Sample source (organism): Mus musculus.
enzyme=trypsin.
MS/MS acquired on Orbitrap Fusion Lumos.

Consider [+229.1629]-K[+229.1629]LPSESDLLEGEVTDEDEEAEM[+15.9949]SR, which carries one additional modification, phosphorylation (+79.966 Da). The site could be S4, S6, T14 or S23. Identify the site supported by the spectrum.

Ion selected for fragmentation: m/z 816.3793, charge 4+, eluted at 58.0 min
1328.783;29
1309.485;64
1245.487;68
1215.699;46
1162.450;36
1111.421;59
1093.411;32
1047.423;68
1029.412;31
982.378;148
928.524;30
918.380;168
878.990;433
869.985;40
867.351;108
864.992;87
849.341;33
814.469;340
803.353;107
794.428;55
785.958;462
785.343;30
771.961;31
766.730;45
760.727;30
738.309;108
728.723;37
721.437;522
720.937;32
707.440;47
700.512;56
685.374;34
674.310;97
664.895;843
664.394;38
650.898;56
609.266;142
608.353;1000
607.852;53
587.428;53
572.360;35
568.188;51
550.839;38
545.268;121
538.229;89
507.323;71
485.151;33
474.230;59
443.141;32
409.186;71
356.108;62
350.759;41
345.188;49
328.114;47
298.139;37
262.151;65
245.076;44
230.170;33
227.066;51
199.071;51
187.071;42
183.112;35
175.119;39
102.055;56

Agreement with b7^2 at 608.353, b8^2 at 664.895 and b9^2 at 721.437 is found for T14 but not for S6. Take y5 at 609.266, y7 at 867.351 and y8 at 982.378: this evidence fits T14 and not S23. The site that agrees with b7^2 at 608.353, b8^2 at 664.895 and b9^2 at 721.437 is T14 and not S4. The modification is assigned to T14: [+229.1629]-K[+229.1629]LPSESDLLEGEVT[+79.9663]DEDEEAEM[+15.9949]SR.

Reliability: 99%
Matched peaks: b7^2 = 608.353, b8^2 = 664.895, b9^2 = 721.437, b10^2 = 785.958, b12^2 = 878.990, b11^2 = 814.469, y8-CH4SO = 918.380, y8 = 982.378, y5 = 609.266, y5-CH4SO = 545.268, y7 = 867.351, y6 = 738.309, y7-CH4SO = 803.353, y6-CH4SO = 674.310, y4 = 538.229, b5^2 = 507.323, y3 = 409.186, y9-CH4SO = 1047.423, y2 = 262.151, y11-H3PO4 = 1309.485, y9 = 1111.421, y4-CH4SO = 474.230, imm(E) = 102.055, b2 = 700.512, b1 = 587.428, internal DE-H2O = 227.066, y3-CH4SO = 345.188, b7 = 1215.699, internal DE = 245.076, internal EG = 187.071, b2^2 = 350.759, b12-H2O^2 = 869.985, y1 = 175.119, b6^2 = 550.839, y10-CH4SO = 1162.450, y7-H2O = 849.341, cleaved tag = 230.170, y9-H2O = 1093.411, b13^2 = 928.524, b8 = 1328.783